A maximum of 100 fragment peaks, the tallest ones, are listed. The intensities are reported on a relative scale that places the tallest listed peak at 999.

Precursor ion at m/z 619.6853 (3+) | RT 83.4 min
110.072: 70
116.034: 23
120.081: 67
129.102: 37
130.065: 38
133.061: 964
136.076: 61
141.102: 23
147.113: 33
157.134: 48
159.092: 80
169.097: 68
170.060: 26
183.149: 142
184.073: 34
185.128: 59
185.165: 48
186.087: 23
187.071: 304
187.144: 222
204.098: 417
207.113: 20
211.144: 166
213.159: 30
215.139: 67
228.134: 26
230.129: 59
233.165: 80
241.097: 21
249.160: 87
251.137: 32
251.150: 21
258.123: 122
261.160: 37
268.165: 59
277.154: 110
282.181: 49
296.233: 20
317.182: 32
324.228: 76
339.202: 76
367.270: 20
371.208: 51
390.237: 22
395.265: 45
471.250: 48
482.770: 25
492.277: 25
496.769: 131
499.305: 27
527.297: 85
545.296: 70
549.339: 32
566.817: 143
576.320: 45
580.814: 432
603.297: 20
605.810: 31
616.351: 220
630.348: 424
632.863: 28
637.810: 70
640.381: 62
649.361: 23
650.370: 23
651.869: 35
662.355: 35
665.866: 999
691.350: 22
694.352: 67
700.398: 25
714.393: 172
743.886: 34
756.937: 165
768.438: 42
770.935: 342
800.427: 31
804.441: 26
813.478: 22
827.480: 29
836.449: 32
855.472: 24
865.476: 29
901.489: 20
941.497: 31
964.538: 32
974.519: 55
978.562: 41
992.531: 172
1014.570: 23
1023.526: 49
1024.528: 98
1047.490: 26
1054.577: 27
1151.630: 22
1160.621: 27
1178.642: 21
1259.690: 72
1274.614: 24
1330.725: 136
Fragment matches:
m/z 133.06: y1
m/z 204.10: y2
m/z 317.18: y3
m/z 277.15: b2
m/z 390.24: b3
m/z 527.30: b4
m/z 640.38: b5
m/z 768.44: b6
m/z 855.47: b7
m/z 992.53: b8
m/z 496.77: b8 2+
m/z 545.30: b9 2+
m/z 1160.62: b10
m/z 580.81: b10 2+
m/z 1259.69: b11
m/z 630.35: b11 2+
m/z 1330.73: b12
m/z 665.87: b12 2+
m/z 714.39: b13 2+
m/z 770.94: b14 2+
m/z 827.48: b15 2+
m/z 116.03: y1-NH3
m/z 186.09: y2-H2O
m/z 187.07: y2-NH3
m/z 974.52: b8-H2O
m/z 249.16: a2
m/z 499.31: a4
m/z 964.54: a8
m/z 141.10: internal PA-CO
m/z 157.13: internal LA-CO
m/z 169.10: internal PA
m/z 183.15: internal PL-CO
m/z 185.13: internal LA
m/z 211.14: internal PL
m/z 251.15: internal LH
m/z 268.17: internal PAV
m/z 282.18: internal APL
m/z 324.23: internal PLL
m/z 339.20: internal PAVA
m/z 395.27: internal APLL
m/z 549.34: internal PAVAPL
m/z 110.07: imm(H)
m/z 136.08: imm(Y)
Assignment: YLLHIQSHPAVAPLLAN 0.99
Chemical formula: C87H137N23O22; Intensity explained: 69%; Bond coverage: 15 of 16; Protein match: Nucleic acid-binding protein (A0A0F7SIR2); Protein positions: 93-109; Observed mass: 1856.034 Da; Termini: one end was not made by the enzyme

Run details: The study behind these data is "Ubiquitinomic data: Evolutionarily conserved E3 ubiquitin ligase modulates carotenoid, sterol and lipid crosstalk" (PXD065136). Material from Phaffia rhodozyma was analysed. Sample details: strain: CBS 6938; genotype: wild type; material: cells; time: 12 h culture; extract: K-ε-GG ubiquitin remnant peptide enrichment. Protein cleavage by trypsin. Fragmentation: HCD; instrument: Q Exactive HF-X.